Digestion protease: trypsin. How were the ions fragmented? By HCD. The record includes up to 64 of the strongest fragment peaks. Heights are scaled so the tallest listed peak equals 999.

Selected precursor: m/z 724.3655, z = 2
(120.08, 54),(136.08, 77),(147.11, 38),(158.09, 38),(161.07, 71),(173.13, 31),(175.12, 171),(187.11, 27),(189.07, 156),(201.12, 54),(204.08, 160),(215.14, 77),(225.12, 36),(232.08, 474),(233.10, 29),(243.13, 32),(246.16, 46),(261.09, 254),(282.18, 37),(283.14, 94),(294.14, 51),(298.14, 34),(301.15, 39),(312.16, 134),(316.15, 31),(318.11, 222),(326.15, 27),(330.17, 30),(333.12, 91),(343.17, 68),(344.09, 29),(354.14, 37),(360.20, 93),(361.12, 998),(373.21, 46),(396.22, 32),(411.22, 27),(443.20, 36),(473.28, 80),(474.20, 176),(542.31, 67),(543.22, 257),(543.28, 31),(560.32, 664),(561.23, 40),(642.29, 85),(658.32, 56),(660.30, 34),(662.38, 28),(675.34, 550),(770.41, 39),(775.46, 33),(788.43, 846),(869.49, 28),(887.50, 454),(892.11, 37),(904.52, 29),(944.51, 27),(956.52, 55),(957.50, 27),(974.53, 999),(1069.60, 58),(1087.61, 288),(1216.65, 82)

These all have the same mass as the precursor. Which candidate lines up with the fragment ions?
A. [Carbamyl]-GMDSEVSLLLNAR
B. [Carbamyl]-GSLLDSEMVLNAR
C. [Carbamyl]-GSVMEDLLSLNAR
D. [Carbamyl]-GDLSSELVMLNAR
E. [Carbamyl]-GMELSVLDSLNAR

E ([Carbamyl]-GMELSVLDSLNAR). For the b and y ions, the match counts are 6 for A, 5 for B, 5 for C, 4 for D and 16 for E.

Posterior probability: 0.99
Fragment ions:
y(9) 974.53
b(3) 361.12
y(7) 788.43
y(5) 560.32
y(6) 675.34
b(2) 232.08
y(8) 887.50
y(10) 1087.61
b(5)-18 543.22
ME internal 261.09
b(4) 474.20
y(1) 175.12
a(2) 204.08
ELS-18 internal 312.16
y(3) 360.20
a(3) 333.12
b(6)-18 642.29
y(11) 1216.65
y(4) 473.28
EL-28 internal 215.14
y(3)-17 343.17
y(5)-18 542.31
y(10)-18 1069.60
y(6)-17 658.32
y(9)-18 956.52
LS internal 201.12
y(2) 246.16
b(5) 561.23
y(7)-18 770.41
y(1)-17 158.09
EL-18 internal 225.12
b(6) 660.30
LDS-18 internal 298.14
EL internal 243.13
LDS internal 316.15
LS-28 internal 173.13
y(5)-17 543.28
ELS internal 330.17
ME-28 internal 233.10
y(8)-18 869.49
SV internal 187.11
y(9)-17 957.50